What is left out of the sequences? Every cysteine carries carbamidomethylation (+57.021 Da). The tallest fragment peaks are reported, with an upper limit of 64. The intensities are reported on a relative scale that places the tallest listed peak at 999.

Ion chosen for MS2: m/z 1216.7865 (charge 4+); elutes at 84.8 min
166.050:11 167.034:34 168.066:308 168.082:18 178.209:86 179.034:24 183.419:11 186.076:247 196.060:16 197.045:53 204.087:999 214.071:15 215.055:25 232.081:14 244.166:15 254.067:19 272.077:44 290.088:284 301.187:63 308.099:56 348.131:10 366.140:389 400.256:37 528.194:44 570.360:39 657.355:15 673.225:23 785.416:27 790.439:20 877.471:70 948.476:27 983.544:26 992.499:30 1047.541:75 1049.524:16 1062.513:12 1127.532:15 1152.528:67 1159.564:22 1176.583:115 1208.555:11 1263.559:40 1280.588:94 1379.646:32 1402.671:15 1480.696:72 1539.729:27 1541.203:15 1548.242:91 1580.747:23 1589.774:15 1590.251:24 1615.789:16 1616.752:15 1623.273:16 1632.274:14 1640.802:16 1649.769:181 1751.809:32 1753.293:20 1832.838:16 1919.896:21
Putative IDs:
- LSVDKNQYVEPEN(+1767.62)VTVQCDSGYGIVGPK with an M+1 precursor 0.90
Explained intensity: 83%; Cleavages seen: 17 of 27; Neutral mass: 4863.117 Da (M+1 peak); Order not fixed by the main ion series: L1-N6, P11-E12, N13-V14, G21-Y22, G23-I24, P27-K28
Peaks accounted for:
204.09	HexNAc
366.14	HexHexNAc
168.07	HexNAc-2H2O
290.09	NeuGc-H2O
186.08	HexNAc-H2O
1649.77	Y1^2+
1176.58	b10
1280.59	y12
1548.24	Y0^2+
1047.54	b9
1480.70	y14
877.47	y9
1152.53	y11
301.19	y3
308.10	NeuGc
528.19	Hex2HexNAc
1263.56	b22^2+
570.36	y6
400.26	y4
1379.65	y13
992.50	y10
785.42	b7
948.48	b8
1159.56	b10-17
1919.90	y18
790.44	y8
1615.79	b14
244.17	y2
657.36	b6
1402.67	b12

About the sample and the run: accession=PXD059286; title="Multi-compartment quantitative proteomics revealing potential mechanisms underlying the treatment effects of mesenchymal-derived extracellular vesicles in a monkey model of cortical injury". The sample was prepared from Macaca mulatta. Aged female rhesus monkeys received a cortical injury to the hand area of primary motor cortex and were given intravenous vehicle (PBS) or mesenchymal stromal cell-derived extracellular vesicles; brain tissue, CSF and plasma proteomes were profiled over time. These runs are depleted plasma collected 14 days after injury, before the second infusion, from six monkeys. Conditions of this sample: material: depleted plasma; health: cortical injury of primary motor cortex; time: 14 days after injury (before second infusion). Proteins were cut into peptides with trypsin. The peptide ions were fragmented by HCD; the mass spectrometer was Orbitrap Fusion Lumos.